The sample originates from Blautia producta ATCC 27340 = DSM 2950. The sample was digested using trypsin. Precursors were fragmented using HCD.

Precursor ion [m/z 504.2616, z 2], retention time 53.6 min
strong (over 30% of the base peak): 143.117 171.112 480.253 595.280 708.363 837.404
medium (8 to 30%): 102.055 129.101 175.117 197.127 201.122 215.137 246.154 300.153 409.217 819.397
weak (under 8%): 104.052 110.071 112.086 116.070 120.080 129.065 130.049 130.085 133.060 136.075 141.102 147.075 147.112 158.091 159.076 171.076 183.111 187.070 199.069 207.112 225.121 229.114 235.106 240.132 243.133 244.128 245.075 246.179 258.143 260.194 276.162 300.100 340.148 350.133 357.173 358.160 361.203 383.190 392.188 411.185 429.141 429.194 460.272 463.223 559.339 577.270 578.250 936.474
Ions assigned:
175.117	y1
246.154	y2
409.217	y3
480.253	y4
595.280	y5
708.363	y6
837.404	y7
936.474	y8
171.112	b2
300.153	b3
158.091	y1-NH3
392.188	y3-NH3
463.223	y4-NH3
577.270	y5-H2O
578.250	y5-NH3
819.397	y7-H2O
143.117	a2
159.076	int(DA-CO)
187.070	int(DA)
201.122	int(VE-CO)
207.112	int(AY-CO)
215.137	int(EL-CO)
225.121	int(EL-H2O)
229.114	int(VE)
235.106	int(AY)
243.133	int(EL)
340.148	int(ELD-H2O)
350.133	int(DAY)
358.160	int(ELD)
429.194	int(ELDA)
102.055	imm E
112.086	imm R-NH3
136.075	imm Y
Peptide matches: {"AVELDAYAR": "99%"}
Modified residues: none; Calculated monoisotopic mass: 1006.5084 Da; Precursor mass error: +0.3 ppm; Backbone bonds with an ion: 8 of 8; Observed mass: 1006.509 Da